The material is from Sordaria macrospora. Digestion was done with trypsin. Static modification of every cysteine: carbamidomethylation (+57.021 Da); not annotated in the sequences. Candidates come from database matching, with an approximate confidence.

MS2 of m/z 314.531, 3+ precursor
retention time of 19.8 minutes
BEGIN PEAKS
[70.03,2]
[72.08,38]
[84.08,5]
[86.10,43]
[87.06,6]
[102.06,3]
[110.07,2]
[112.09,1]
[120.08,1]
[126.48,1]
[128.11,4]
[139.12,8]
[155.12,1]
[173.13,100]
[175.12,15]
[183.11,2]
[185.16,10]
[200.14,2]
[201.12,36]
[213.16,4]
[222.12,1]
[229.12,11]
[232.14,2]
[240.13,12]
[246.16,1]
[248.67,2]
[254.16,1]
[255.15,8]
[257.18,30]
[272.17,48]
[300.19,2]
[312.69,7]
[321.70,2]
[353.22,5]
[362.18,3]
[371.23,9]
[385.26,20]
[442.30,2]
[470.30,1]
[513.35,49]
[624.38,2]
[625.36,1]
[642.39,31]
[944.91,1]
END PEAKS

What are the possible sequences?
* SLVEKIPR (prob. 99%)

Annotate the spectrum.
{"173.13": "a2", "513.35": "y4", "272.17": "y2", "86.10": "immonium L/I", "72.08": "immonium V", "201.12": "b2", "642.39": "y5", "257.18": "y4^2+", "385.26": "y3", "175.12": "y1", "229.12": "int(VE)", "185.16": "int(LV-28)", "371.23": "y6^2+", "255.15": "y2-17", "312.69": "y5-18^2+", "84.08": "immonium K-17", "213.16": "int(LV)", "102.06": "immonium E", "321.70": "y5^2+", "300.19": "b3", "183.11": "b2-18", "248.67": "y4-17^2+", "624.38": "y5-18", "470.30": "int(LVEK)", "112.09": "immonium R-17", "625.36": "y5-17", "254.16": "y2-18"}

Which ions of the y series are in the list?
y1, y2, y3, y4, y5 and y6.

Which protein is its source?
Cyclin-D1-binding protein 1-like N-terminal domain-containing protein (SMACR_03319, A0A8S8ZXM3), residues 147 to 154.

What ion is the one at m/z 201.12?
m/z 201.12 is labelled b2, which refers to the first 2 residues (SL), charge 1+.